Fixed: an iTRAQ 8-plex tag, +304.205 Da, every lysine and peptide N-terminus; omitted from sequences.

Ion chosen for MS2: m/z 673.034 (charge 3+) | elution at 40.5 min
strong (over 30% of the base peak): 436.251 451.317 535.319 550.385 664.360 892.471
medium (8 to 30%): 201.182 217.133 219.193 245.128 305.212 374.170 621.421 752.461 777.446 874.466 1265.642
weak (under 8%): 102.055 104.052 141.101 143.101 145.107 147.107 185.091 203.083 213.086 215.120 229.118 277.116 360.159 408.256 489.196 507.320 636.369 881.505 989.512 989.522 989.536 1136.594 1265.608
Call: MVEIDPFEMAVK 0.99
Modified residues: only the fixed ones; Calculated mass: 2016.0885 Da; Bond coverage: 11 of 11; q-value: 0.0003; Source protein: Glutamate dehydrogenase (TEU_05665, A0A097QTR2); Species: Thermococcus eurythermalis; Order taken from the database: none
What each peak is: [(451.317, "y1"), (550.385, "y2"), (621.421, "y3"), (752.461, "y4"), (881.505, "y5"), (436.251, "b1"), (535.319, "b2"), (664.360, "b3"), (777.446, "b4"), (892.471, "b5"), (989.522, "b6"), (1136.594, "b7"), (1265.642, "b8"), (874.466, "b5-H2O"), (408.256, "a1"), (507.320, "a2"), (636.369, "a3"), (185.091, "int DP-CO"), (203.083, "int MA"), (213.086, "int DP"), (217.133, "int PF-CO"), (229.118, "int VE"), (245.128, "int PF"), (277.116, "int FE"), (374.170, "int PFE"), (489.196, "int DPFE"), (102.055, "Imm-E"), (104.052, "Imm-M"), (305.212, "whole tag")]

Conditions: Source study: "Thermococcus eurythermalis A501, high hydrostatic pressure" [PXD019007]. This one is from Thermococcus eurythermalis. Conditions of this sample: strain: A501; material: cells; medium: Thermococcales rich medium; genome: CP008887-CP008888. Protein digestion was performed with trypsin. The instrument was TripleTOF 5600.